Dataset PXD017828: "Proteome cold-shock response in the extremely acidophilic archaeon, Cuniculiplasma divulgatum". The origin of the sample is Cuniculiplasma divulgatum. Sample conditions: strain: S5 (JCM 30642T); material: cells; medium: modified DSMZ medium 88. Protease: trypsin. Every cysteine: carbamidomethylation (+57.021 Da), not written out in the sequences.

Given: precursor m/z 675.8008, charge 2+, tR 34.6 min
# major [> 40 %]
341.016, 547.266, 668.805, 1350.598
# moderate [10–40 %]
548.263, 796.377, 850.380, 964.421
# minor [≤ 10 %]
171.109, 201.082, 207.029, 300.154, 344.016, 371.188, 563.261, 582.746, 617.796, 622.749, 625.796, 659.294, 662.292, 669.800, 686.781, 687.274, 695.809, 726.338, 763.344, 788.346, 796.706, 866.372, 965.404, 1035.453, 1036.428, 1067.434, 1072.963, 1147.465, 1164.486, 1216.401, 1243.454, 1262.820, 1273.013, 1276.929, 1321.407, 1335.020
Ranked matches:
- VAEANSTDPGM(ox)SR - 0.85
- VAEANSTDP(ox)GMSR - 0.05
Modifications: oxidation on M11 | Elemental formula: C52H87N17O23S | Monoisotopic mass: 1349.5881 Da | Intensity explained: 19% | Source protein: CDC48 family ATPase of the AAA+ class (CPM_1373, A0A1N5VHI1) | Residues: 13-25 | Measured neutral mass: 1349.587 Da | Order not fixed by the main ion series: V1-E3, S6-D8, P9-R13
Explained peaks under the best match:
- precursor, 1350.598
- b3, 300.154
- y5, 563.261
- b4, 371.188
- y8, 866.372
- b8, 788.346